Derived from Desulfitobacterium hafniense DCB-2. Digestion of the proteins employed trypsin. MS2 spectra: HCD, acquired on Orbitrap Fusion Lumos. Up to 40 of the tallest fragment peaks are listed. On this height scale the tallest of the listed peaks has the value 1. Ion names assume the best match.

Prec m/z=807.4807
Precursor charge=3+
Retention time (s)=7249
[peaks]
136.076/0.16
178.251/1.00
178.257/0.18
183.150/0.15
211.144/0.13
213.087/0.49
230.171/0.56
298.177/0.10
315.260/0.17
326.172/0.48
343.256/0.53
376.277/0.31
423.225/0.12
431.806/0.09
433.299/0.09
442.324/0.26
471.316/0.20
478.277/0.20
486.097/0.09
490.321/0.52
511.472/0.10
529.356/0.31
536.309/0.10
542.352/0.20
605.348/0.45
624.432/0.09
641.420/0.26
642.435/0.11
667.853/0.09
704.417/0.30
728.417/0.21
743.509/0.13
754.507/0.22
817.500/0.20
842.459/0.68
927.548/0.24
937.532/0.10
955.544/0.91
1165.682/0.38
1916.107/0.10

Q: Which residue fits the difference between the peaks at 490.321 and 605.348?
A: The separation is 115.027, consistent with aspartate (D) at residue mass 115.027.

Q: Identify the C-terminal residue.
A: K (lysine).

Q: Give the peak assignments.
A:
183.150: int(LP-CO)
211.144: int(LP)
213.087: int(PD)
230.171: whole tag
315.260: a1
326.172: int(LPD)
343.256: b1
376.277: y1
423.225: int(PLPD)
433.299: y2
471.316: b2
490.321: y3
536.309: int(PLPDL)
605.348: y4
704.417: y5
728.417: b4
817.500: y6
842.459: b5
927.548: a6
937.532: b6-H2O
955.544: b6
1165.682: b8

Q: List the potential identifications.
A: [+229.1629]-LQQENLPLPDLILVDGGK[+229.1629] - 99%

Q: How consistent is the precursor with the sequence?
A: The theoretical m/z is 807.4770, which gives an error of +4.6 ppm.